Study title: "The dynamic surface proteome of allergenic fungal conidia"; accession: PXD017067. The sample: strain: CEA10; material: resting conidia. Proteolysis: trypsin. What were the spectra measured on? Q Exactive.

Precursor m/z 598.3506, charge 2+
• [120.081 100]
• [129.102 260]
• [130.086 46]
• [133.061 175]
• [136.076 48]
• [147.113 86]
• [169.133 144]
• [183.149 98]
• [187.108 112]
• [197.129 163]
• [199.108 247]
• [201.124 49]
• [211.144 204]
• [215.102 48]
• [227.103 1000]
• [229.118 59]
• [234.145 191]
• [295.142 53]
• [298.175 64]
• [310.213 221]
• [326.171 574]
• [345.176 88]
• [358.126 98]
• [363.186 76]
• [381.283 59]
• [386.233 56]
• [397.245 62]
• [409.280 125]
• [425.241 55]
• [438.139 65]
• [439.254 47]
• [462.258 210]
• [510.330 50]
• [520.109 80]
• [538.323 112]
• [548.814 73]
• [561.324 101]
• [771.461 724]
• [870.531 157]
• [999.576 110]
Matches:
1) VPEVPLVVESK, probability 0.99
Chemical formula: C55H94N12O17; Calculated monoisotopic mass: 1194.6860 Da; Share of listed intensity explained: 86%; Bonds covered: 9 of 10; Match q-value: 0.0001; Measured neutral mass: 1194.687 Da; Specificity: one end was not made by the enzyme
Annotation: 147.113 y1; 234.145 y2; 363.186 y3; 462.258 y4; 561.324 y5; 771.461 y7; 386.233 y7^2+; 870.531 y8; 999.576 y9; 548.814 y10^2+; 197.129 b2; 326.171 b3; 425.241 b4; 129.102 y1-18; 130.086 y1-17; 345.176 y3-18; 169.133 a2; 298.175 a3; 397.245 a4; 183.149 int PL-28; 199.108 int PE-28; 201.124 int EV-28; 211.144 int PL; 227.103 int PE; 229.118 int EV; 310.213 int VPL; 409.280 int VPLV; 439.254 int EVPL; 538.323 int PLVVE